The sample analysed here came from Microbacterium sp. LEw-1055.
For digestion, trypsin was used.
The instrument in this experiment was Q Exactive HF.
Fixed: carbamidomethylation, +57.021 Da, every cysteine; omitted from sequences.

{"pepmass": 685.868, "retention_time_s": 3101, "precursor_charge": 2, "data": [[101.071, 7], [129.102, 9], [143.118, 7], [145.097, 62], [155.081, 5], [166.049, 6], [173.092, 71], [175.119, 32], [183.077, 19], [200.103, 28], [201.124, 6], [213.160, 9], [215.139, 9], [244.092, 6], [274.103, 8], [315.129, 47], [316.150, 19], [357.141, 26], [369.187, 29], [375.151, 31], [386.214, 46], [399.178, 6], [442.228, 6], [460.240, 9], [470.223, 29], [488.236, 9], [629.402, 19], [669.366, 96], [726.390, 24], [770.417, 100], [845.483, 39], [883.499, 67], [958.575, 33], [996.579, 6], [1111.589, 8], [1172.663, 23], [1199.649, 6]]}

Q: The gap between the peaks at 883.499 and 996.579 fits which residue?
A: The gap is 113.080, which matches leucine or isoleucine (L/I), residue mass 113.084.

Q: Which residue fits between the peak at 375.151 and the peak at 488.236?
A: Between the peaks lies a gap of 113.085, matching leucine or isoleucine (L/I), for which the residue mass is 113.084.

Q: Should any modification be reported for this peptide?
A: Negative.

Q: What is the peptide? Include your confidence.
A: TASDLITPSVPNR - 99%

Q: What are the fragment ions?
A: 770.417 is y7; 669.366 is y6; 173.092 is b2; 883.499 is y8; 145.097 is a2; 386.214 is y3; 175.119 is y1; 375.151 is b4; 369.187 is y3-NH3; 470.223 is b5-H2O; 357.141 is b4-H2O; 316.150 is int SDL; 215.139 is int IT; 488.236 is b5; 460.240 is a5; 274.103 is int ASD; 996.579 is y9; 155.081 is b2-H2O
Likely co-fragmented peptide: AQDVLTDLNKVR/2 at m/z 686.38, with 200.103 is b2; 315.129 is b3; 845.483 is y7; 958.575 is y8; 1172.663 is y10